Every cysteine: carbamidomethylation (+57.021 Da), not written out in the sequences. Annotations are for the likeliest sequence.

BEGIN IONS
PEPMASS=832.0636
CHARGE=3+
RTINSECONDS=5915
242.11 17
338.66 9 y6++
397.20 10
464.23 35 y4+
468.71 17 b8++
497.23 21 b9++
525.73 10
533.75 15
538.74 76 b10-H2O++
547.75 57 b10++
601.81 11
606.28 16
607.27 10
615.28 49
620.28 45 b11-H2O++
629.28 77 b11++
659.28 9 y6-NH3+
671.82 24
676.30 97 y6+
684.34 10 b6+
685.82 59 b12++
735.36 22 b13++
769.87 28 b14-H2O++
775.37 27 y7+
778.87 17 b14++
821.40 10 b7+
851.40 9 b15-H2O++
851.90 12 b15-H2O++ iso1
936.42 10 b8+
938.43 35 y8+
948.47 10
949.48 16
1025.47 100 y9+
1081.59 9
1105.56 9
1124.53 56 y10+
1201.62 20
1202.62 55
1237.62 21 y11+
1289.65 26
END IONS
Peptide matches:
1. ANIRDNHDGTYLVSYVPDMTGR - 99%
PTMs: none; Monoisotopic mass: 2493.1707 Da; Source protein: Filamin A (flna, A0A671TIY6); Precursor neutral mass: 2493.169 Da; Residues the ladder does not order: A1-N6, P17-D18, M19-R22

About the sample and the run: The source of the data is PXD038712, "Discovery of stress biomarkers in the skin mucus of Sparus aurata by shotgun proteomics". The biological source of the sample is Sparus aurata. Recorded for this sample: material: skin mucus; treatment: hypoxia. Proteolysis was carried out with trypsin. The data come from Q Exactive.